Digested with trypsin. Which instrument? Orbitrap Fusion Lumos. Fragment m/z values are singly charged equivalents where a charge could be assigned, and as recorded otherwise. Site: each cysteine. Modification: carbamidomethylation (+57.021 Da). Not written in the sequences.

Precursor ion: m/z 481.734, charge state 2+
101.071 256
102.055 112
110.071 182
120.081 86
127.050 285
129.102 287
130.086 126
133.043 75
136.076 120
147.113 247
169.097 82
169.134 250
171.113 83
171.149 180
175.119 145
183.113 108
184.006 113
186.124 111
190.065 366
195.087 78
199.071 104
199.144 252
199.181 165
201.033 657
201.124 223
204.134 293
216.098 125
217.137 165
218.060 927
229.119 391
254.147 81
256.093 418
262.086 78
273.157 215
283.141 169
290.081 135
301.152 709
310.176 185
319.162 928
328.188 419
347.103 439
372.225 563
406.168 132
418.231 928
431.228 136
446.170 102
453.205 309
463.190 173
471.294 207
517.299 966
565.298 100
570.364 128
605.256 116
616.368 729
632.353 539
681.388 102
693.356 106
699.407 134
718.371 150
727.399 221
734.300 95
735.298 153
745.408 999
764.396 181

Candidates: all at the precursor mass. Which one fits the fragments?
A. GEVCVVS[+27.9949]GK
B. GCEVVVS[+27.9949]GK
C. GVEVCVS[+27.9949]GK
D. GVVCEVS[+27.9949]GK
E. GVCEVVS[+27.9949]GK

Answer: B (GCEVVVS[+27.9949]GK).

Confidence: 90%
Assigned peaks: y7 745.408, y5 517.299, y4 418.231, y3 319.162, b2 218.060, y6 616.368, y3-H2O 301.152, b3 347.103, internal EVV 328.188, internal EV 229.119, a2 190.065, y2 204.134, y1-H2O 129.102, internal VV 199.144, y1 147.113, internal EV-CO 201.124, y7-H2O 727.399, internal EVV-H2O 310.176, internal VV-CO 171.149, internal CE 290.081, y1-NH3 130.086, immonium E 102.055, y2-H2O 186.124, b4 446.170, internal CE-CO 262.086, immonium C(cam) 133.043